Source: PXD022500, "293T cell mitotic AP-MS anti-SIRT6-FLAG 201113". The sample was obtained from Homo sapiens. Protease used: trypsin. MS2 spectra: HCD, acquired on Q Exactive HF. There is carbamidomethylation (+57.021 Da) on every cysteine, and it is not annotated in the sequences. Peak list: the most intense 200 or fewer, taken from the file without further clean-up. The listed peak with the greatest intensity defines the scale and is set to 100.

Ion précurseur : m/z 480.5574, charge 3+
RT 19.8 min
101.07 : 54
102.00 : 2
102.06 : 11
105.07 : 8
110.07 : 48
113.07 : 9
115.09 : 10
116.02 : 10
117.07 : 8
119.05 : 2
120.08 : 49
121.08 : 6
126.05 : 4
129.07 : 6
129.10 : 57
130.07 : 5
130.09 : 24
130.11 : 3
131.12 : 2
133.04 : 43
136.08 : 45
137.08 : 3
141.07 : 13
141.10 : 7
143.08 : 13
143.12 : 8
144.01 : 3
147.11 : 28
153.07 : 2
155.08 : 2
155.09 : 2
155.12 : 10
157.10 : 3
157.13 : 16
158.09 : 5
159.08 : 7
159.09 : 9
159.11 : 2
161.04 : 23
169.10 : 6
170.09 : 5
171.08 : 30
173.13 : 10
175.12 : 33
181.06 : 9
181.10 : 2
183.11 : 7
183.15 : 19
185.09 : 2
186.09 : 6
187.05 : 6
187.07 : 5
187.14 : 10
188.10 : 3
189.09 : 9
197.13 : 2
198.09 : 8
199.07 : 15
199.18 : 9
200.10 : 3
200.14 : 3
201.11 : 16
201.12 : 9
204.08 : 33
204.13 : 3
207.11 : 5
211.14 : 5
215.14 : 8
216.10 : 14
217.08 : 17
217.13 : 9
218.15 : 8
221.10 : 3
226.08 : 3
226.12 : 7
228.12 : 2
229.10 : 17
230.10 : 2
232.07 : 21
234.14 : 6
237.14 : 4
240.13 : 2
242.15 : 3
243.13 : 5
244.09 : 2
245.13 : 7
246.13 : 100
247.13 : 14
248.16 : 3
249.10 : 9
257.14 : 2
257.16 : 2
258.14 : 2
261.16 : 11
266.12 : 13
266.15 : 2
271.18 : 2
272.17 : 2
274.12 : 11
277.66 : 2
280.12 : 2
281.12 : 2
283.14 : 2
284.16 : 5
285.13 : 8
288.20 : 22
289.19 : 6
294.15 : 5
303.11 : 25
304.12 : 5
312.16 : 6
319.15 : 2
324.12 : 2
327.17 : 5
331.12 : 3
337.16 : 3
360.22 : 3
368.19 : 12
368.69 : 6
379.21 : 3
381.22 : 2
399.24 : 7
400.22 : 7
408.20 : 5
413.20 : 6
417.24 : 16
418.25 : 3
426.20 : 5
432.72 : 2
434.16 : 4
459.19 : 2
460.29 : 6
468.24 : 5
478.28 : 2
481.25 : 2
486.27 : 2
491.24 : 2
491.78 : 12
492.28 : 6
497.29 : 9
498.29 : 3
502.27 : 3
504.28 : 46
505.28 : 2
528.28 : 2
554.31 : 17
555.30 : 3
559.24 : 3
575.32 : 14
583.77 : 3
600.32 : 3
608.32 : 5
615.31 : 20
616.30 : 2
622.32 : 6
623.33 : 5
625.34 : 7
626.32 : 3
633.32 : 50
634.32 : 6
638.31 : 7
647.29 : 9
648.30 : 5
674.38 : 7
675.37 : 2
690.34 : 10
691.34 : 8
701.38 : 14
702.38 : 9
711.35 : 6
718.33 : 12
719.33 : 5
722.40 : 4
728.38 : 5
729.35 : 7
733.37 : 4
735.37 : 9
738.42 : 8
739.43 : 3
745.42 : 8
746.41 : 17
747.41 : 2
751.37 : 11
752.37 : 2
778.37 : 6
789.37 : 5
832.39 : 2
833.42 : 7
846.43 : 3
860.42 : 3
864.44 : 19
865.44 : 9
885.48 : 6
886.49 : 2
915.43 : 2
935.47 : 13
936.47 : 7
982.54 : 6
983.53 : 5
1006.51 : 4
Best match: CICAAYFHQAAK
Probability: 99%
Calculated monoisotopic mass: 1438.6486 Da; Precursor error: +1.2 ppm; Share of listed intensity explained: 37%; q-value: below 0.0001; Species: Homo sapiens
Identified fragments: immonium Q 101.07, immonium H 110.07, immonium F 120.08, immonium F iso1 121.08, y1-H2O 129.10, y1-NH3 130.09, y1-H2O iso1 130.11, a1 133.04, immonium Y 136.08, immonium Y iso1 137.08, y1 147.11, y2-H2O 200.14, y2-NH3 201.12, y2 218.15, a2 246.13, a2 iso1 247.13, y3-H2O 271.18, b2 274.12, y5 2+ 277.66, y3 289.19, internal CAA 303.11, internal CAA iso1 304.12, internal HQA 337.16, y4-H2O 399.24, y4-NH3 400.22, internal HQAA 408.20, internal FHQ 413.20, y4 417.24, y8 2+ 468.24, y5 554.31, y10 2+ 583.77, y6 701.38, y6 iso1 702.38, y7 864.44, y7 iso1 865.44, y8 935.47, y8 iso1 936.47, y9 1006.51